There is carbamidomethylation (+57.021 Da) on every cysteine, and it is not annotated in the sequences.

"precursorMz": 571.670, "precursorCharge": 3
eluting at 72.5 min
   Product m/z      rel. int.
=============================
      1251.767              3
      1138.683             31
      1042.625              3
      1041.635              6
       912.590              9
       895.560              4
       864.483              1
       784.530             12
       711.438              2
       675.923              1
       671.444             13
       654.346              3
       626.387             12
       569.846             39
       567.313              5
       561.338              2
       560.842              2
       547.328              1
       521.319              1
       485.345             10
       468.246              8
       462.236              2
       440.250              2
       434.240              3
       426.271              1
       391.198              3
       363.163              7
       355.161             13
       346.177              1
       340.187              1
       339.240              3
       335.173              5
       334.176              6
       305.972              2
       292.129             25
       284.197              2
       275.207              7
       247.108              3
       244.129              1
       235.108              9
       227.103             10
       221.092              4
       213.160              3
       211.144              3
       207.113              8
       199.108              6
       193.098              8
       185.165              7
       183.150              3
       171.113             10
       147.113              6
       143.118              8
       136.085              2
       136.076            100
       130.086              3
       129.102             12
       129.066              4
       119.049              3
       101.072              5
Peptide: AGYAVLPEQLVSPIKK (confidence 99%)
Intensity explained: 96%; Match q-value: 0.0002; Stretches of unproven order: A1-G2, V11-S12, P13-I14
Fragment assignments: 136.076 immonium Y | 569.846 y10(2+) | 1138.683 y10 | 292.129 b3 | 355.161 internal PEQ | 671.444 y6 | 626.387 y11(2+) | 129.102 y1-H2O | 784.530 y7 | 227.103 internal PE | 171.113 internal AV | 485.345 y4 | 912.590 y8 | 235.108 internal YA | 143.118 internal AV-CO | 207.113 internal YA-CO | 193.098 internal GY-CO | 468.246 internal LPEQ | 275.207 y2 | 363.163 b4 | 185.165 internal VL-CO | 1041.635 y9 | 334.176 internal YAV | 147.113 y1 | 199.108 internal PE-CO | 335.173 a4 | 101.072 a2 | 567.313 internal PEQLV | 895.560 y8-NH3 | 221.092 internal GY | 129.066 b2 | 339.240 internal PIK | 1251.767 y11 | 211.144 internal LP | 130.086 y1-NH3 | 391.198 internal GYAV | 654.346 internal PEQLVS | 213.160 internal VL | 434.240 a5 | 183.150 internal LP-CO | 561.338 y10-NH3(2+) | 462.236 b5 | 284.197 internal AVL | 711.438 y13(2+) | 560.842 y10-H2O(2+) | 340.187 internal LPE | 675.923 y12(2+) | 521.319 y9(2+) | 426.271 internal SPIK

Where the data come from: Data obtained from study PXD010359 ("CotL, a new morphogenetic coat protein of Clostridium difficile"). Species: Clostridioides difficile 630. Sample details: strain: 630; material: spores; extract: total spore proteins, urea 8 M. Protein digestion was performed with trypsin. Mass spectrometer: Q Exactive HF. Fragmentation method: HCD.